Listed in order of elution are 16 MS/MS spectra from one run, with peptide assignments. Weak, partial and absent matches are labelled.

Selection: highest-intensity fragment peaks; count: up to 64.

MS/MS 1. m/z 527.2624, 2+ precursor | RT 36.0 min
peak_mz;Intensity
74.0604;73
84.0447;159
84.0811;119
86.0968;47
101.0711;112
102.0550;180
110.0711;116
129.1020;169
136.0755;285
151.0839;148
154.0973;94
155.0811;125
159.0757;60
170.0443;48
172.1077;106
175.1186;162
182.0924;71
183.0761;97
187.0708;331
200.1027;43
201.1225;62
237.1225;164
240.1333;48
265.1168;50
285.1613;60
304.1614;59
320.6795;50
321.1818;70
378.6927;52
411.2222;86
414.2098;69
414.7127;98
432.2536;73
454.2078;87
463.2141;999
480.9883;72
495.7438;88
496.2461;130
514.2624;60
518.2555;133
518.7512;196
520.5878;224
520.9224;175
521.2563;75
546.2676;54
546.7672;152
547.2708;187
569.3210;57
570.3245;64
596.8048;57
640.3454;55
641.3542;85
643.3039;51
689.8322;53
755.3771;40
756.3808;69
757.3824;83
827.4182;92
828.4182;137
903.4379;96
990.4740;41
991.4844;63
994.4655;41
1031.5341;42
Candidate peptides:
- RVEEELEK with a sodium ion in place of a proton (+21.982 Da) (unlocalised) (0.40)
Peak identities:
518.7512 → prec-NH3^2+
102.0550 → immonium E
129.1020 → y1-H2O
84.0447 → immonium E-H2O
518.2555 → prec-H2O^2+
496.2461 → b4-H2O
84.0811 → immonium K-NH3
454.2078 → b7^2+
411.2222 → y3
756.3808 → b6
514.2624 → b4
378.6927 → b6^2+
643.3039 → b5
86.0968 → immonium L/I

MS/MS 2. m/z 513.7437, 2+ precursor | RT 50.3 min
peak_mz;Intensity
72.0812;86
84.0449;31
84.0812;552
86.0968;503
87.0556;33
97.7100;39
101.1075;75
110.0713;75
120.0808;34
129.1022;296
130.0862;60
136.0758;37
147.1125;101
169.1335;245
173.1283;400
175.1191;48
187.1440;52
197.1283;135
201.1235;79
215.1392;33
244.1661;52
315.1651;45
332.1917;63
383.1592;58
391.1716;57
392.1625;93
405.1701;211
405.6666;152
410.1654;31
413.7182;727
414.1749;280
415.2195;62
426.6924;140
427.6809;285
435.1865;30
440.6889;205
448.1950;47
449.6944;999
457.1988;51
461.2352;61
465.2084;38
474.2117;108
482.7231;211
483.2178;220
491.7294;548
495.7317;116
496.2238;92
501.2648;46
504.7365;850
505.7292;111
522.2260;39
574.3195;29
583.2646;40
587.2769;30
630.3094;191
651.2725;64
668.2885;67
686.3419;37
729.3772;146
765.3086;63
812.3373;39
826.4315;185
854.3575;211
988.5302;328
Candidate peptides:
- LTAEIENAK with a calcium ion in place of two protons (+37.947 Da); the site is not settled (0.75)
Peak identities:
504.7365 → prec-H2O^2+
84.0812 → immonium K-NH3
86.0968 → immonium L/I
129.1022 → y1-H2O
197.1283 → b2-H2O
147.1125 → y1
201.1235 → y2-NH3
101.1075 → immonium K
332.1917 → y3
461.2352 → y4
130.0862 → y1-NH3
187.1440 → a2
457.1988 → y8^2+
448.1950 → y8-H2O^2+
315.1651 → y3-NH3
812.3373 → y7
87.0556 → immonium N
215.1392 → b2
84.0449 → immonium E-H2O
574.3195 → y5

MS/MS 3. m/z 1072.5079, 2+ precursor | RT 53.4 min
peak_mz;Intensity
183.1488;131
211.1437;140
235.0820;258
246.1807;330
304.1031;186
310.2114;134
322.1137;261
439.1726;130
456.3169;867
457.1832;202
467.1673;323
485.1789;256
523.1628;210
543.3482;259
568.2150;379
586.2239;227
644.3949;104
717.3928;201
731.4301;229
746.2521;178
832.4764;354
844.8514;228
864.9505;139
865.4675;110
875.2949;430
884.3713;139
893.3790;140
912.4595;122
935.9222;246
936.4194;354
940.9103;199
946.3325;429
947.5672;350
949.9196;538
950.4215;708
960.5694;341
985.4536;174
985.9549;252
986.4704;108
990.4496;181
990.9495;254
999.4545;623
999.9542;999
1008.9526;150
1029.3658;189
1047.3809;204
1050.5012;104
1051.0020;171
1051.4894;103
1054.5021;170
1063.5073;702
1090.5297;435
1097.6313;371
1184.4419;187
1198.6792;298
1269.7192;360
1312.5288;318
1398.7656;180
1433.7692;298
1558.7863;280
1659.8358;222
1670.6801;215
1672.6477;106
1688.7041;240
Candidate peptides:
- HN(-nh3)SYTC(cam)EATHKTSTSPIVK (0.75)
Peak identities:
999.9542 → b18^2+ isotope
456.3169 → y4
950.4215 → b17^2+ isotope
1063.5073 → prec-H2O^2+
999.4545 → b18^2+
949.9196 → b17^2+
875.2949 → b7
946.3325 → b8
568.2150 → b5-H2O
1097.6313 → y10
1269.7192 → y12
832.4764 → y8
960.5694 → y9
246.1807 → y2
467.1673 → b4-H2O
1312.5288 → b11
1198.6792 → y11
1558.7863 → y14
322.1137 → b3
543.3482 → y5
235.0820 → b2
485.1789 → b4
990.9495 → b18-NH3^2+
1688.7041 → b15
731.4301 → y7
844.8514 → b15^2+
586.2239 → b5
1659.8358 → y15
1670.6801 → b15-H2O
1047.3809 → b9
457.1832 → a4
940.9103 → b17-H2O^2+
1029.3658 → b9-H2O
1184.4419 → b10
304.1031 → b3-H2O
990.4496 → b18-H2O^2+
1398.7656 → y13
746.2521 → b6
893.3790 → b16^2+
211.1437 → internal-PI
884.3713 → b16-H2O^2+
310.2114 → internal-PIV
183.1488 → internal-PI-CO
644.3949 → y6

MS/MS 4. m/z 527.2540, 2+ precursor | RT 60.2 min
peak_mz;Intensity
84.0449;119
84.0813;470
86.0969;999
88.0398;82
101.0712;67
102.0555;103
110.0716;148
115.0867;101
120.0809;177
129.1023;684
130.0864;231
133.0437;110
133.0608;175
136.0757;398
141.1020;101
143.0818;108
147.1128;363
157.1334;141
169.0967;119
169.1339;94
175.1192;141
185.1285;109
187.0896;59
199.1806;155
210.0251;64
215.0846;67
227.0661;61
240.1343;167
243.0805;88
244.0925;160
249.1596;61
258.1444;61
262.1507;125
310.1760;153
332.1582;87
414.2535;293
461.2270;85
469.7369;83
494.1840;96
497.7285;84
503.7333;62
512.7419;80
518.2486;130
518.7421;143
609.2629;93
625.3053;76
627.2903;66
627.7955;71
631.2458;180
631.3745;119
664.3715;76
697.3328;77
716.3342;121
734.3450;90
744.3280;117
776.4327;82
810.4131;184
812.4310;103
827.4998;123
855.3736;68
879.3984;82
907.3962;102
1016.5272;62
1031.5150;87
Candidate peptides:
- DQLDHIYK plus a sodium ion in place of a proton (+21.982 Da), site not determined (0.90)
Organism: Mus musculus
Peak identities:
86.0969 → immonium L/I
129.1023 → y1-H2O
84.0813 → immonium K-NH3
136.0757 → immonium Y
147.1128 → y1
130.0864 → y1-NH3
810.4131 → y6
631.2458 → b5
244.0925 → b2
310.1760 → y2
110.0716 → immonium H
518.7421 → prec-NH3^2+
518.2486 → prec-H2O^2+
716.3342 → a6
84.0449 → immonium Q-NH3
744.3280 → b6
907.3962 → b7
494.1840 → b4
461.2270 → y7-NH3^2+
469.7369 → y7^2+
88.0398 → a1
879.3984 → a7
697.3328 → y5
101.0712 → immonium Q
227.0661 → b2-NH3

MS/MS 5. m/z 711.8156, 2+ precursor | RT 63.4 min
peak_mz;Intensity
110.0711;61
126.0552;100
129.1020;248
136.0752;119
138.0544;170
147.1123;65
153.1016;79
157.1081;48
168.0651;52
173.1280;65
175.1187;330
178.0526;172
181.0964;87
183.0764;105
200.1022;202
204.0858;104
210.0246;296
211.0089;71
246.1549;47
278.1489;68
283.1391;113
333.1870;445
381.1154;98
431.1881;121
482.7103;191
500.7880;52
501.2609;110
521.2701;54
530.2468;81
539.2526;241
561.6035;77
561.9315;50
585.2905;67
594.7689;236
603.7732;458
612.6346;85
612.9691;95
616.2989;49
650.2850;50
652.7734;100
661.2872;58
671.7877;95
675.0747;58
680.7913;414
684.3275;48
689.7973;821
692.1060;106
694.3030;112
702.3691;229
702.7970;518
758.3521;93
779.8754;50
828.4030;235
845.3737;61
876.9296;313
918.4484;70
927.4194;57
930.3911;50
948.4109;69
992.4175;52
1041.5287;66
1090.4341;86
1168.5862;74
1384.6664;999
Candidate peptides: not identified

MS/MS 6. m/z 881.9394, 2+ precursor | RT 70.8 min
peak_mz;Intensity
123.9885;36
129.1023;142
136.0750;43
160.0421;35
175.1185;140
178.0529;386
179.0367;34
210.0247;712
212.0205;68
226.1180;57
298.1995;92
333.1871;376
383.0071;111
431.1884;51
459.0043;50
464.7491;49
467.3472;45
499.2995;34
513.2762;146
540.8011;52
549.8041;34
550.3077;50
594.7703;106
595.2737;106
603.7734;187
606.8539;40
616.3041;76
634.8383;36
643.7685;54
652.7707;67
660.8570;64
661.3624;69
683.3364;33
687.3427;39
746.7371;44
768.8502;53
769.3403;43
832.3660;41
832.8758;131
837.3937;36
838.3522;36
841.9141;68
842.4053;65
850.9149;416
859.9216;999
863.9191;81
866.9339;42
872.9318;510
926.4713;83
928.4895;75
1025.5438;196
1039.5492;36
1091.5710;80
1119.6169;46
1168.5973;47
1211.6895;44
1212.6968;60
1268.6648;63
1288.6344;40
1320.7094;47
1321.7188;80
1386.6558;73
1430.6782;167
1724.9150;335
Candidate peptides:
- VIKTDELPAAAPADSAR with a potassium ion in place of a proton (+37.956 Da); the site is not settled (0.40)
Peak identities:
872.9318 → prec-H2O^2+
333.1871 → y3
1430.6782 → b14
175.1185 → y1
595.2737 → b5
926.4713 → y10
616.3041 → y6
652.7707 → y13-NH3^2+
431.1884 → y4-NH3
1168.5973 → y12
687.3427 → y7
1039.5492 → y11

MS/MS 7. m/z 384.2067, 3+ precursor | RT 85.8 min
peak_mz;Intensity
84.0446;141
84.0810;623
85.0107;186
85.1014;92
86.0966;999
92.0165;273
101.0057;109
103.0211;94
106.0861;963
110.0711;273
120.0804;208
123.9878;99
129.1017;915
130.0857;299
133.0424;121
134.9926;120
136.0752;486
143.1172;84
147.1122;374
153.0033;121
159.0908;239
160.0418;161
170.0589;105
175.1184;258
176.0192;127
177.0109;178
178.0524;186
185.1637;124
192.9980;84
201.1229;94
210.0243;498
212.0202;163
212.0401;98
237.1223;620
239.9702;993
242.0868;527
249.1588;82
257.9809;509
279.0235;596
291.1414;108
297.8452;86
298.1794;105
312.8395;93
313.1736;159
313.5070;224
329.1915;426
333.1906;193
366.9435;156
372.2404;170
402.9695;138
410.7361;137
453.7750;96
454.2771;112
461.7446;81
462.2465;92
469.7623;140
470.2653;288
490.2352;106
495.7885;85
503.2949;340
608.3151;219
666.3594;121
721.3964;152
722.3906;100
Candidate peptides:
- C(cam)GLVLSW(diox)KR (0.40)
Peak identities:
86.0966 → immonium L/I
84.0810 → immonium K-NH3
175.1184 → y1
159.0908 → immonium W
608.3151 → y4
721.3964 → y5
410.7361 → y6^2+
133.0424 → a1
495.7885 → y8^2+

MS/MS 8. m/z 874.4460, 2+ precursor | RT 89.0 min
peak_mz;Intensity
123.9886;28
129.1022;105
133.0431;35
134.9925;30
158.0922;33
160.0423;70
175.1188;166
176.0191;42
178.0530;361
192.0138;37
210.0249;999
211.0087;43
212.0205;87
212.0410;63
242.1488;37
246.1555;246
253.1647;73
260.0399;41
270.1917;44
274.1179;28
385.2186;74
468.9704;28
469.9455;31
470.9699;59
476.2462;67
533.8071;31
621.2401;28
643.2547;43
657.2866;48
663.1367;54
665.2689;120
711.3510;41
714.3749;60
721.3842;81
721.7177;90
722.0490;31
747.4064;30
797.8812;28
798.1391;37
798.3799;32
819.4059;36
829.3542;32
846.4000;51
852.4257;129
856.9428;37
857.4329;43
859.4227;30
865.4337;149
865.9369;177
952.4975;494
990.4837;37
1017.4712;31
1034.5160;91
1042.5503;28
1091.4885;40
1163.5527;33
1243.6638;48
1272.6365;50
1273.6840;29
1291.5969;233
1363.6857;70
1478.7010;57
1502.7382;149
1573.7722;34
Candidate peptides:
- LRDSLENTLTETEAR (0.99)
Monoisotopic mass: 1746.8748 Da
Cleavage: one end was not made by the enzyme
Peak identities:
246.1555 → y2
865.9369 → prec-NH3^2+
175.1188 → y1
865.4337 → prec-H2O^2+
1502.7382 → b13
1034.5160 → y9
385.2186 → b3
253.1647 → b2-NH3
1363.6857 → y12
476.2462 → y4
714.3749 → b6
1478.7010 → y13
1272.6365 → b11
270.1917 → b2
1573.7722 → b14
1163.5527 → y10
158.0922 → y1-NH3
1017.4712 → y9-NH3
1042.5503 → b9

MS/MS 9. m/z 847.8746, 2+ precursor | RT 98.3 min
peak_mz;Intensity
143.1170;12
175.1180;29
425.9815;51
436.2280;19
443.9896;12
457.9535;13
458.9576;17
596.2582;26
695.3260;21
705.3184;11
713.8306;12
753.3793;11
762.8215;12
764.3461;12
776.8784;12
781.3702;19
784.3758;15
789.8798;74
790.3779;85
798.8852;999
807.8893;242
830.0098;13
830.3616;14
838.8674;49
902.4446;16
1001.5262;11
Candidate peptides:
- GLTGGFGSRS(ph)VC(cam)GGFR (0.70)
- GLTGGFGS(ph)RSVC(cam)GGFR (0.10)
- GLT(ph)GGFGSRSVC(cam)GGFR (0.05)
The fragments leave the site open.
Peak identities (top candidate):
798.8852 → prec-H3PO4^2+
838.8674 → prec-H2O^2+
175.1180 → y1
596.2582 → y5
695.3260 → y6
436.2280 → y4
902.4446 → b10-H3PO4
762.8215 → y14^2+
764.3461 → y7-H3PO4
143.1170 → a2
713.8306 → y14-H3PO4^2+

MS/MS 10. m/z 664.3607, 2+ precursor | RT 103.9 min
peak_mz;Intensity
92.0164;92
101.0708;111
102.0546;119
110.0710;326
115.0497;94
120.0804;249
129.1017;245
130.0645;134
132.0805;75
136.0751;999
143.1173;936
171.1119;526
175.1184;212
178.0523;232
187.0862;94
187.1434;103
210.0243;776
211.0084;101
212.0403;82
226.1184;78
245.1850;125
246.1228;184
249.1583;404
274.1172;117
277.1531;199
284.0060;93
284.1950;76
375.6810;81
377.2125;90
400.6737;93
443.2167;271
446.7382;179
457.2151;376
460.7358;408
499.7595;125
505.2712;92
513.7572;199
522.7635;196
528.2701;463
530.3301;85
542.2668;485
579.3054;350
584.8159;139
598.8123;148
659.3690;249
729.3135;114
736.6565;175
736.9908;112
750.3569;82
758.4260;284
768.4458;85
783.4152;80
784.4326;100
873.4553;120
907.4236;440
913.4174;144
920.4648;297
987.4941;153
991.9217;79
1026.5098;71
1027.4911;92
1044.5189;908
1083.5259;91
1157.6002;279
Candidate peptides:
- GIIGNDGRHYIL (0.99)
Monoisotopic mass: 1326.7044 Da
Cleavage: one end was not made by the enzyme
Peak identities:
136.0751 → immonium Y
143.1173 → a2
1044.5189 → y9
171.1119 → b2
542.2668 → b10^2+
460.7358 → b9^2+
249.1583 → internal-YI-CO
579.3054 → y10^2+
110.0710 → immonium H
920.4648 → b9
758.4260 → y6
1157.6002 → y10
277.1531 → internal-YI
513.7572 → y9-H2O^2+
522.7635 → y9^2+
987.4941 → y8
598.8123 → b11^2+
245.1850 → y2
873.4553 → y7
1027.4911 → y9-NH3
1083.5259 → b10
284.1950 → b3
1026.5098 → y9-H2O

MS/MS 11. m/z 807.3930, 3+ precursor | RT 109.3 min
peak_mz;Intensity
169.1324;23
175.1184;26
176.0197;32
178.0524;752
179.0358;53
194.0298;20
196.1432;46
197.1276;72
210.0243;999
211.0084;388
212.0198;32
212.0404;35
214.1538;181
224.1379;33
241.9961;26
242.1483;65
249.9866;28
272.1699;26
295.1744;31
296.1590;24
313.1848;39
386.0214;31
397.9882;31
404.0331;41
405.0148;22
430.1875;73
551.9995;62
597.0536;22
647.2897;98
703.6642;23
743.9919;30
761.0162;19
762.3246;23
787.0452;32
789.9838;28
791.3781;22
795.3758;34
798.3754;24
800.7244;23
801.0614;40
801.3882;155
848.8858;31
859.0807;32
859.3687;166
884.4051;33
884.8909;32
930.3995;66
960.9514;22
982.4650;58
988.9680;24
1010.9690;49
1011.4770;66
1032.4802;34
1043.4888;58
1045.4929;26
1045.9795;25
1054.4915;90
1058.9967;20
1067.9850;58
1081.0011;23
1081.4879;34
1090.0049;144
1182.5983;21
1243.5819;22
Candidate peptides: no reliable match

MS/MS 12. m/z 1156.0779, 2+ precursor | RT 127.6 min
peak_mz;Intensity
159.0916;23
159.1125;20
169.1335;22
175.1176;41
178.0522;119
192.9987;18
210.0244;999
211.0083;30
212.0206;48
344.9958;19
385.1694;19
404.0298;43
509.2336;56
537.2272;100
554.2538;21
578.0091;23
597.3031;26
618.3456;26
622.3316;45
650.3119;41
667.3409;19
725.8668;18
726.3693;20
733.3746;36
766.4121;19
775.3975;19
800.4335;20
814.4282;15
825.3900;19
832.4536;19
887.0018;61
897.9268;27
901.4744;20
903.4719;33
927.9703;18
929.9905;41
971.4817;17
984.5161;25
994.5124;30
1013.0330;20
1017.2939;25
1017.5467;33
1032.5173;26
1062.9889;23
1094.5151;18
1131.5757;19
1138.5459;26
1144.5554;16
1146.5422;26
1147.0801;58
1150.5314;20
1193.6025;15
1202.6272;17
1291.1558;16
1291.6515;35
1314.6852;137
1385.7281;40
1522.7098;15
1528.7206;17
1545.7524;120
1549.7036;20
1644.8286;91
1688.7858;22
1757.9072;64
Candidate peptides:
- QGN(deam)GPVLVC(cam)APSNIAVDQLTEK (0.90)
Monoisotopic mass: 2310.1526 Da
Peak identities:
1314.6852 → y12
1545.7524 → y14
537.2272 → b6-NH3
1644.8286 → y15
1757.9072 → y16
1147.0801 → prec-H2O^2+
650.3119 → b7-NH3
1385.7281 → y13
733.3746 → y6
903.4719 → y8
618.3456 → y5
554.2538 → b6
667.3409 → b7
832.4536 → y7
766.4121 → b8
1094.5151 → b11
1528.7206 → y14-NH3
814.4282 → y7-H2O

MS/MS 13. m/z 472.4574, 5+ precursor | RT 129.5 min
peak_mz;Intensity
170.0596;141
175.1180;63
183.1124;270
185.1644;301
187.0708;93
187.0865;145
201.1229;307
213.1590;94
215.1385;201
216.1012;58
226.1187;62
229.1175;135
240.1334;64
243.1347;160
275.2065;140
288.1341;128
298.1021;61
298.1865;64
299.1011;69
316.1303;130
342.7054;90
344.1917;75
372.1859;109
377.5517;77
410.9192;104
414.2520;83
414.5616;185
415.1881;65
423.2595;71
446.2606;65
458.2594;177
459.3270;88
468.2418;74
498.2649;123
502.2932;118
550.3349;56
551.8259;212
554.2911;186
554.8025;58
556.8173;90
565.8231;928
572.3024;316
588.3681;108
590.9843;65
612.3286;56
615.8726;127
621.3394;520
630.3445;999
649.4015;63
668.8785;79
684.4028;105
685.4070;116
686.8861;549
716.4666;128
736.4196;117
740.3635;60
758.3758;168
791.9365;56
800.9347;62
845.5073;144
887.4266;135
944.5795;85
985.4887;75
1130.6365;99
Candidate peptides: no peptide assigned

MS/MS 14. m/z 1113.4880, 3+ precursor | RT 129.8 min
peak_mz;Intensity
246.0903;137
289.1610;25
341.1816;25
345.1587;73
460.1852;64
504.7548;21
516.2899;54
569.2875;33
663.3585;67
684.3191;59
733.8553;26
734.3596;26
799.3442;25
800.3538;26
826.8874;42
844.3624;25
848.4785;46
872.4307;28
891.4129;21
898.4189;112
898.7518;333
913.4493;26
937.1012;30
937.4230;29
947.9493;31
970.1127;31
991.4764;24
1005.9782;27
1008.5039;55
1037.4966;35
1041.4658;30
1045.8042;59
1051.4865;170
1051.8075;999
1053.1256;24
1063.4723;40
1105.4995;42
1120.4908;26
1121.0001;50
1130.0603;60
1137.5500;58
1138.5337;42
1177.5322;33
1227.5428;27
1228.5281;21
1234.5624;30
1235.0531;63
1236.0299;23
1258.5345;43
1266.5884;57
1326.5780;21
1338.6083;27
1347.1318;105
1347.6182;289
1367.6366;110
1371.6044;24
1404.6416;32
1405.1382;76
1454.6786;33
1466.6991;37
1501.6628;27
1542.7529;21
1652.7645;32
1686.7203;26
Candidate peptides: unidentified

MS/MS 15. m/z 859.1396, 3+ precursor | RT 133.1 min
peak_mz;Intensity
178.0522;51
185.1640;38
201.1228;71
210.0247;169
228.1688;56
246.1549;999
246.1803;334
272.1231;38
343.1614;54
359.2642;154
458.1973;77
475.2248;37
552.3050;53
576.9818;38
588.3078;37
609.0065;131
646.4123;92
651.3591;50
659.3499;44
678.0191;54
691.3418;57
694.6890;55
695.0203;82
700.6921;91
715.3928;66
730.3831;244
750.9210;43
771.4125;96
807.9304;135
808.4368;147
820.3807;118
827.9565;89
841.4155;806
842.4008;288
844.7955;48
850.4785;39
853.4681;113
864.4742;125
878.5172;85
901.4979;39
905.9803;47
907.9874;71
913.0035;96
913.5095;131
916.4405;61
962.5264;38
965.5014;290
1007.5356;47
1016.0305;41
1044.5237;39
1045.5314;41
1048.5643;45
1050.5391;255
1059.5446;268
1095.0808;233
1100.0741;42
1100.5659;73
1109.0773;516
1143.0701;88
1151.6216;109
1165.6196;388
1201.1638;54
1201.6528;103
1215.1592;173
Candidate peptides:
- RLYQ(deam)EEIRVLQANISDTSVIVK (0.95)
Monoisotopic mass: 2574.4017 Da
Peak identities:
1109.0773 → b19^2+
1165.6196 → b20^2+
246.1803 → y2
965.5014 → b16^2+
1059.5446 → b18^2+
1050.5391 → b18-H2O^2+
1215.1592 → b21^2+
359.2642 → y3
808.4368 → b13^2+ isotope
807.9304 → b13^2+
864.4742 → b14^2+
820.3807 → b6
853.4681 → prec-NH3^3+
1201.6528 → y21-NH3^2+
646.4123 → y6
878.5172 → y16^2+
1100.5659 → b19-NH3^2+
201.1228 → internal-IS
907.9874 → b15^2+
715.3928 → b11^2+
916.4405 → b7-NH3
691.3418 → b5
228.1688 → y2-H2O
1201.1638 → y21-H2O^2+
651.3591 → b10^2+
1100.0741 → b19-H2O^2+
1016.0305 → b17^2+

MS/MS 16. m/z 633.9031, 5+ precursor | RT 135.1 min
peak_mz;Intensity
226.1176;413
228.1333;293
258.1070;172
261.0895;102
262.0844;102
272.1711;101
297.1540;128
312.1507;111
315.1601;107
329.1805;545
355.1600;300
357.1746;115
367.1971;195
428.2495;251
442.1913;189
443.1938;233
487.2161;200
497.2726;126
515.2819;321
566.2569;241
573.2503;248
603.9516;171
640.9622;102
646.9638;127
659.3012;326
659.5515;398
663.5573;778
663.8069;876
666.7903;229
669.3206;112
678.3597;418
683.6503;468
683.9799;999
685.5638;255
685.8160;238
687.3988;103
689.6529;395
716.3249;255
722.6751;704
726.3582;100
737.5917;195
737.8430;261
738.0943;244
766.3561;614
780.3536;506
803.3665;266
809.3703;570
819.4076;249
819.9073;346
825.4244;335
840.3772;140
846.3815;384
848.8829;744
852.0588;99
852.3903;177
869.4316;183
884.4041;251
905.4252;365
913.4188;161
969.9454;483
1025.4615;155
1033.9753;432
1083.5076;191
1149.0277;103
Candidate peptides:
- SLQVSPQEMVQEIHQVLMDREDTC(cam)HR (0.99)
Monoisotopic mass: 3164.4801 Da
Cleavage: one end was not made by the enzyme
Peak identities:
848.8829 → y13^2+
722.6751 → y17^3+
766.3561 → y18^3+
809.3703 → y19^3+
329.1805 → b3
780.3536 → y12^2+
969.9454 → y15^2+
1033.9753 → y16^2+
226.1176 → internal-PQ
689.6529 → y16^3+
905.4252 → y14^2+
515.2819 → b5
355.1600 → internal-PQE
228.1333 → internal-QV
716.3249 → y11^2+
428.2495 → b4
884.4041 → y21^3+
573.2503 → y4
566.2569 → y13^3+
666.7903 → y10^2+
487.2161 → y7^2+
1083.5076 → y17^2+
442.1913 → internal-SPQE
869.4316 → b8
852.3903 → y20^3+ isotope
258.1070 → internal-QE
603.9516 → y14^3+
913.4188 → y22^3+
1025.4615 → y16-NH3^2+
840.3772 → y13-NH3^2+
646.9638 → y15^3+
497.2726 → b5-H2O
357.1746 → internal-VQE
312.1507 → b3-NH3
1149.0277 → y18^2+
262.0844 → internal-TC(cam)
261.0895 → internal-EM
852.0588 → y20^3+

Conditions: Species in the dataset: Homo sapiens and Mus musculus. Proteins were proteolysed with trypsin. Spectra were acquired on Q Exactive.